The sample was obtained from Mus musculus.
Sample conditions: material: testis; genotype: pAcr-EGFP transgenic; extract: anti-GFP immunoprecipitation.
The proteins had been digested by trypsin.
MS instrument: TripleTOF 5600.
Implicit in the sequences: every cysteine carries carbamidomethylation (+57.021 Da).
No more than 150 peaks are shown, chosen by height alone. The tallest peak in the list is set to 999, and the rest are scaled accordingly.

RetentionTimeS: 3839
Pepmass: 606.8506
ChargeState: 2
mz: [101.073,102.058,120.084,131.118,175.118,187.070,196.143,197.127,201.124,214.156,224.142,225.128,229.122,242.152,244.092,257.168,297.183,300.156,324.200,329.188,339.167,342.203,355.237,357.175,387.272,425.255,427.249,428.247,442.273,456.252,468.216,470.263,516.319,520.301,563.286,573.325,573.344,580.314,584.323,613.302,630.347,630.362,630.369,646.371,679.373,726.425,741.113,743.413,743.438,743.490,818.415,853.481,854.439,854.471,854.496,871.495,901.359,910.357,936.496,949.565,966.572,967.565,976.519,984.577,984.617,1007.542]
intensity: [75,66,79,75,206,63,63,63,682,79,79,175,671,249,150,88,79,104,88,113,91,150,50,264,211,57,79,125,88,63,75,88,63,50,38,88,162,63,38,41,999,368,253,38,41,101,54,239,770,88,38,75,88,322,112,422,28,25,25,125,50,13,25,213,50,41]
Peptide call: DLLQLGGELVR, 99%
Modifications: none
Chemical formula: C53H93N15O17
Theoretical neutral mass: 1211.6874 Da
Bond coverage: 8 of 10
From protein: Rootletin (Crocc, Q8CJ40)
Residues: 322-332
Marked peaks: 743.438 [y7+] | 201.124 [a2+] | 229.122 [b2+] | 871.495 [y8+] | 630.362 [y6+] | 854.471 [y8-NH3+] | 357.175 [int(LGGE)] | 242.152 [int(LQ)] | 984.577 [y9+] | 387.272 [y3+] | 175.118 [y1+] | 573.344 [y5+] | 244.092 [int(GGE)] | 342.203 [b3+] | 300.156 [int(GEL)] | 726.425 [y7-NH3+] | 470.263 [b4+] | 214.156 [int(LQ-CO)] | 427.249 [y8-H2O++] | 101.073 [imm. Q] | 853.481 [y8-H2O+] | 516.319 [y4+] | 355.237 [int(LLQ)] | 966.572 [y9-H2O+] | 679.373 [b7-H2O+]